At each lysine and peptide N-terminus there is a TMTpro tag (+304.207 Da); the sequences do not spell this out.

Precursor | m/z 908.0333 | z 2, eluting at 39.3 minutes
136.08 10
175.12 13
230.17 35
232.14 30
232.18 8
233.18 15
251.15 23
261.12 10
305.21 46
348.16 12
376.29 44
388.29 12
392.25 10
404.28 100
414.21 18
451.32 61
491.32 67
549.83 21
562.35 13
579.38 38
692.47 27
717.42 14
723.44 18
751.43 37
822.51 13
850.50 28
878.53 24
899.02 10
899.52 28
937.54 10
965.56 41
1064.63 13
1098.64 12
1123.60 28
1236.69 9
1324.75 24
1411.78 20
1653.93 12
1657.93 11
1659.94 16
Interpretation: VSPYVSGEIQK
Chance of being right: 0.99
Alternatives: -
Mods: only the fixed ones | Theoretical neutral mass: 1814.0435 Da | Precursor error: +4.7 ppm | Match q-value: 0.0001 | Protein's organism: Mus musculus | Order taken from the database: P3-Y4, G7-E8
What each peak is:
136.08 10 Y immonium
175.12 13 ?
230.17 35 ?
232.14 30 ?
232.18 8 ?
233.18 15 ?
251.15 23 ?
261.12 10 int(PY)
305.21 46 cleaved tag
348.16 12 int(SPY)
376.29 44 a1
388.29 12 ?
392.25 10 ?
404.28 100 b1
414.21 18 ?
451.32 61 y1
491.32 67 b2
549.83 21 ?
562.35 13 y2-NH3
579.38 38 y2
692.47 27 y3
717.42 14 ?
723.44 18 a4
751.43 37 b4
822.51 13 a5
850.50 28 b5
878.53 24 y5
899.02 10 precursor-H2O²⁺
899.52 28 precursor-NH3²⁺
937.54 10 b6
965.56 41 y6
1064.63 13 y7
1098.64 12 ?
1123.60 28 b8
1236.69 9 b9
1324.75 24 y9
1411.78 20 y10
1653.93 12 ?
1657.93 11 ?
1659.94 16 ?

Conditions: The origin of the sample is Mus musculus. Liver fractions run on short gels, in-gel trypsin digestion, TMT 18-plex labelling, pooled, basic pH reverse-phase offline fractionation, nano C18 acidic LC-MS/MS (90 min) in data-dependent HCD mode. Sample conditions: run type: fraction series; material: liver; fraction: 48. The proteins were cleaved with trypsin. MS/MS on Orbitrap Exploris 480, fragmentation by HCD.